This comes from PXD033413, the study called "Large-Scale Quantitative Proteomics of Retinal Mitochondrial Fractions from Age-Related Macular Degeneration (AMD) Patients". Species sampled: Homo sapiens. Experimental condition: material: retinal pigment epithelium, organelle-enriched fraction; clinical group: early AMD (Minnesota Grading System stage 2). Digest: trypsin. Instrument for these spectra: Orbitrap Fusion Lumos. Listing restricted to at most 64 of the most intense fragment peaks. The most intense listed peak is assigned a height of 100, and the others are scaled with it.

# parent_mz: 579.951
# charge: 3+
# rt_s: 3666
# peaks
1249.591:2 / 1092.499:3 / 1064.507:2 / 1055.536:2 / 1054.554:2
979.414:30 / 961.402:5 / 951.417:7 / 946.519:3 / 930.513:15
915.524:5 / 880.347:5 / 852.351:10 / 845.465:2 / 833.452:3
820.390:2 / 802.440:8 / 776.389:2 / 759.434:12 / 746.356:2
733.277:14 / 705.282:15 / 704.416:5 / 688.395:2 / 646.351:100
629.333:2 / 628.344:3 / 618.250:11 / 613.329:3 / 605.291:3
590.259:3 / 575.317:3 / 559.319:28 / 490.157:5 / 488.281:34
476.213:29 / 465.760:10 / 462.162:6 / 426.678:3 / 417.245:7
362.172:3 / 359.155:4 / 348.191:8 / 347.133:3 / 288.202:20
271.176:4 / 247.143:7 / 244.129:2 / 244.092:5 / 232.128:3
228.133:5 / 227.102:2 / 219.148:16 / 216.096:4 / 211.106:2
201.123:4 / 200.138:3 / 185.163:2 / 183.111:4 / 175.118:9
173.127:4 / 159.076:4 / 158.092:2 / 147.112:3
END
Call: VFDKDGN[-17.0265]GYISAAELR
Reliability: 0.70
Close rivals: -
Neutral mass: 1736.831 Da
Interpreted peaks: y1-NH3 (158.09) | internal SA (159.08) | internal IS-CO (173.13) | y1 (175.12) | internal IS-H2O (183.11) | internal IS (201.12) | a2 (219.15) | internal DK (244.13) | b2 (247.14) | y2-NH3 (271.18) | y2 (288.20) | internal DKD (359.16) | b3 (362.17) | y3 (417.25) | y4 (488.28) | y5 (559.32) | b5 (605.29) | y6-H2O (628.34) | y6 (646.35) | y14 2+ (746.36) | y7 (759.43) | a9 (951.42) | b9-H2O (961.40) | b9 (979.41) | a10 (1064.51) | b10 (1092.50)